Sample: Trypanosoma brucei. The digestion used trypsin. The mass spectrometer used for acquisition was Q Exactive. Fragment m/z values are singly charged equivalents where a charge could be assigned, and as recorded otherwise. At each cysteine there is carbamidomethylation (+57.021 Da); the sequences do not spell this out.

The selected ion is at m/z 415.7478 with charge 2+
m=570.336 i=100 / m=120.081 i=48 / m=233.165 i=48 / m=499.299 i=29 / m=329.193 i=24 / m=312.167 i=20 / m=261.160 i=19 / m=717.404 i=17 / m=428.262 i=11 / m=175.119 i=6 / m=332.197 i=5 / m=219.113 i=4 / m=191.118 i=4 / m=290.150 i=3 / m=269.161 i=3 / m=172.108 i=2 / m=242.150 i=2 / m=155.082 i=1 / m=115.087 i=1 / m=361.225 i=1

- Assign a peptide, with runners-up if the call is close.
  LFAAVPGR (99%)

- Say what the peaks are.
  immonium F (120.081), internal PG (155.082), y1 (175.119), internal FA-CO (191.118), internal FA (219.113), a2 (233.165), internal AAV (242.150), b2 (261.160), internal FAA (290.150), y3-NH3 (312.167), y3 (329.193), b3 (332.197), y4 (428.262), y5 (499.299), y6 (570.336), y7 (717.404)

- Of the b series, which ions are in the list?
  b2 and b3.

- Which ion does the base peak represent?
  Assignment for m/z 570.336: y6, i.e. the last 6 residues (AAVPGR), charge 1+.

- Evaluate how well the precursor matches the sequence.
  Taking 415.7478 as the calculated m/z, the error equals 0.0 ppm.

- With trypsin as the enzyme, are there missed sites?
  Count: 0.